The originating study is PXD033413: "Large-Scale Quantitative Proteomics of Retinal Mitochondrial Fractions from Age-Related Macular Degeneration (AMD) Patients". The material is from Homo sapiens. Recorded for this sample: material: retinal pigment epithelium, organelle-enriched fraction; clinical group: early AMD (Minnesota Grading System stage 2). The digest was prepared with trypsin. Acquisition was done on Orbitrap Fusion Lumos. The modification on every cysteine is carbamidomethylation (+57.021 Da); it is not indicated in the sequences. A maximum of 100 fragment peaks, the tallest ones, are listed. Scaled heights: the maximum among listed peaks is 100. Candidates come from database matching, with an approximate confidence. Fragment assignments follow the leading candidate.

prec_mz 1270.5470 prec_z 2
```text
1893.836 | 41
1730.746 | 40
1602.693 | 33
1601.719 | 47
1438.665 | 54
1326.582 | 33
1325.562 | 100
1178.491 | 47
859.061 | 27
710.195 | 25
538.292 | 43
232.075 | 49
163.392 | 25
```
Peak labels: 538.292 (y4); 1178.491 (y9); 1325.562 (y10); 1438.665 (y11); 1601.719 (y12); 1730.746 (y13); 1893.836 (y14); 232.075 (b2)
Leading candidate: ACLNSTYEYIFNNCHDLYSR
Probability: 90%
Modified residues: only the fixed ones
Elemental formula: C110H158N30O36S2
Calculated mass: 2539.0896 Da
Cleavages seen: 8 of 19
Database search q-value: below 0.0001
From protein: Protein unc-13 homolog B (UNC13B, O14795)